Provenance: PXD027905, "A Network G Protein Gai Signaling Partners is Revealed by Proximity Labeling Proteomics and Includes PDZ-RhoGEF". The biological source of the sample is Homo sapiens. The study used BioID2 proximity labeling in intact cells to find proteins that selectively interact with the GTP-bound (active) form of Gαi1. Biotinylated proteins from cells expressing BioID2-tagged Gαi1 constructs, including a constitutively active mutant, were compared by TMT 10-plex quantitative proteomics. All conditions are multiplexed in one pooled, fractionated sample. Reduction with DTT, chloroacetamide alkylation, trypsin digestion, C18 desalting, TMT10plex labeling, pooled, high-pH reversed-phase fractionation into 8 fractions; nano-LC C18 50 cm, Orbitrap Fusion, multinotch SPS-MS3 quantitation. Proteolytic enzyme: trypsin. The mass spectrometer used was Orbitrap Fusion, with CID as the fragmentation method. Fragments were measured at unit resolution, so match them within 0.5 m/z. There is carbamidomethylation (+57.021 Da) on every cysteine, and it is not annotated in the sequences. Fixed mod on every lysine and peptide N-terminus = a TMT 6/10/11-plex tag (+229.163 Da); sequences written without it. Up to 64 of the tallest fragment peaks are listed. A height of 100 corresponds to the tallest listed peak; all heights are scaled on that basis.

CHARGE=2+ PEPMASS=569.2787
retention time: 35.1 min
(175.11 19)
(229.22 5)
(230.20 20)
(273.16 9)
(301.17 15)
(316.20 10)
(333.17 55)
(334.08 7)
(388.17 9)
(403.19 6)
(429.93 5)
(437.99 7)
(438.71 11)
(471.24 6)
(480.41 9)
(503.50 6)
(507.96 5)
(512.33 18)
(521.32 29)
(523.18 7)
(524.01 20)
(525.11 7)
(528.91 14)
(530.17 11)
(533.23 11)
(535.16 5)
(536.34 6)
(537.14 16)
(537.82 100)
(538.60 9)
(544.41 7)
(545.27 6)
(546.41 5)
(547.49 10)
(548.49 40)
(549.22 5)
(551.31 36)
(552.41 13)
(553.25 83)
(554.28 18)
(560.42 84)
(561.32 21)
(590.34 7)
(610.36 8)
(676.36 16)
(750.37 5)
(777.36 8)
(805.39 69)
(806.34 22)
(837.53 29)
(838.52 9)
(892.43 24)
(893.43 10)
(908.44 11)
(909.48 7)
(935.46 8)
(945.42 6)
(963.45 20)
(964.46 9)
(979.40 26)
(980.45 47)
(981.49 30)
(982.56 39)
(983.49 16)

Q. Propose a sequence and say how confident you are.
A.
#1 ASCQESAR | 0.99

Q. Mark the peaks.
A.
* 560.42 = precursor-H2O^2+
* 805.39 = b5
* 333.17 = y3
* 548.49 = b3
* 892.43 = b6
* 806.34 = b5 M+1
* 963.45 = b7
* 175.11 = y1
* 676.36 = b4
* 301.17 = b1
* 893.43 = b6 M+1
* 316.20 = y3-NH3
* 964.46 = b7 M+1
* 273.16 = a1
* 388.17 = b2
* 777.36 = a5
* 935.46 = a7
* 590.34 = y5
* 945.42 = b7-H2O
* 229.22 = y2-NH3
* 750.37 = y6

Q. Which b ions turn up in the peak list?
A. b1, b2, b3, b4, b5, b6 and b7.

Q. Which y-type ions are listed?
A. y1, y3, y5 and y6.

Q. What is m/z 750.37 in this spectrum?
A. m/z 750.37, ion y6, the last 6 residues (CQESAR), charge 1+.